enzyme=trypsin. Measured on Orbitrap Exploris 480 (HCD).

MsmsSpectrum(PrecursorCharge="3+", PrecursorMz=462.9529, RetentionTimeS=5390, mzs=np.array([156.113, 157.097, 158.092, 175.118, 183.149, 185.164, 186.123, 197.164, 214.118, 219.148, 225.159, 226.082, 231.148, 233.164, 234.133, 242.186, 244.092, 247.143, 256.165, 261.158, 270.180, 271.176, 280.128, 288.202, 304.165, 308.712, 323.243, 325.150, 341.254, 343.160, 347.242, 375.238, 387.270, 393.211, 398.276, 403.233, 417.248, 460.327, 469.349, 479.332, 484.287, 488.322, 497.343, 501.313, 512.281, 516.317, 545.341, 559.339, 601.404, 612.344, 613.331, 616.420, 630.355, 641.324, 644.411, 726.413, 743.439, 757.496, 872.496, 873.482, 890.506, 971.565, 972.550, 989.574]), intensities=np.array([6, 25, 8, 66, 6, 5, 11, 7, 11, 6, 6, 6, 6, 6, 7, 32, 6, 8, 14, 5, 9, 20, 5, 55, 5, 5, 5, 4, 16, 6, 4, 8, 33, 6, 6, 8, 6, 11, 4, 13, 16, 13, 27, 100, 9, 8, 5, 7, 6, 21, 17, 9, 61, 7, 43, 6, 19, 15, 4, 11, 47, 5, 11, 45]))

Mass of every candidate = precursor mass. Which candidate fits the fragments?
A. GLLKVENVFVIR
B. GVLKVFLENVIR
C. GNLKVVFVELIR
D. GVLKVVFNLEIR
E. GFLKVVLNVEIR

Option B.

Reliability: confident
Assignments: 157.097 is b2; 158.092 is y1-NH3; 175.118 is y1; 186.123 is int. NV-CO; 214.118 is int. NV; 219.148 is int. VF-CO; 226.082 is int. EN-H2O; 233.164 is int. FL-CO; 242.186 is a3; 244.092 is int. EN; 247.143 is int. VF; 261.158 is int. FL; 270.180 is b3; 271.176 is y2-NH3; 288.202 is y2; 325.150 is int. ENV-H2O; 341.254 is int. VLK; 343.160 is int. ENV; 375.238 is int. KVF; 387.270 is y3; 398.276 is b4; 469.349 is a5; 479.332 is b5-H2O; 484.287 is y4-NH3; 488.322 is int. LKVF; 497.343 is b5; 501.313 is y4; 559.339 is y9^2; 612.344 is y5-H2O; 613.331 is y5-NH3; 616.420 is a6; 630.355 is y5; 644.411 is b6; 726.413 is y6-NH3; 743.439 is y6; 757.496 is b7; 872.496 is y7-H2O; 873.482 is y7-NH3; 890.506 is y7; 971.565 is y8-H2O; 972.550 is y8-NH3; 989.574 is y8